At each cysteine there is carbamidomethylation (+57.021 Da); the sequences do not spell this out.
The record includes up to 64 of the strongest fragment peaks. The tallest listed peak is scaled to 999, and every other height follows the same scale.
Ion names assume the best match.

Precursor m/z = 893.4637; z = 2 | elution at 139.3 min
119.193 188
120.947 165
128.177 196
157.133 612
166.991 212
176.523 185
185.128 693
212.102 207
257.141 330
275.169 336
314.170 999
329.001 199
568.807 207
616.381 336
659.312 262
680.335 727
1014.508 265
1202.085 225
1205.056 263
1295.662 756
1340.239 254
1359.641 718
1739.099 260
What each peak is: 157.133 [a2], 185.128 [b2], 212.102 [PN internal], 314.170 [b3], 616.381 [y6], 680.335 [y13^2], 1295.662 [y13-CH4SO]
Suggested sequence: AIELPNAM(+15.99)ENAGASLIR (90%)
Modifications: oxidation on M8
Molecular formula: C75H128N22O26S
Monoisotopic mass: 1784.9091 Da
Error: +2.1 ppm
Matched intensity: 50%
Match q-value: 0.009
Organism: Physcomitrium patens
Measured neutral mass: 1784.913 Da
Residues the ladder does not order: A1-I2, P5-A11, G12-R17

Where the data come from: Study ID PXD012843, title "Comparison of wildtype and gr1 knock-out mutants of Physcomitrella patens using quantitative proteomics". Taxonomy: Physcomitrium patens. 15N metabolic labelling of protonema, mill homogenisation, SDS extraction, FASP tryptic digestion; nanoLC C18 50 cm gradient on Q Exactive Plus, positive mode, top-12 HCD data-dependent acquisition. Sample details: material: protonema; treatment: low light; mixed genotypes: wild type background (plastid roGFP2 sensor line) and gr1 knockout. Proteins were digested with trypsin. For these spectra the fragmentation method was HCD.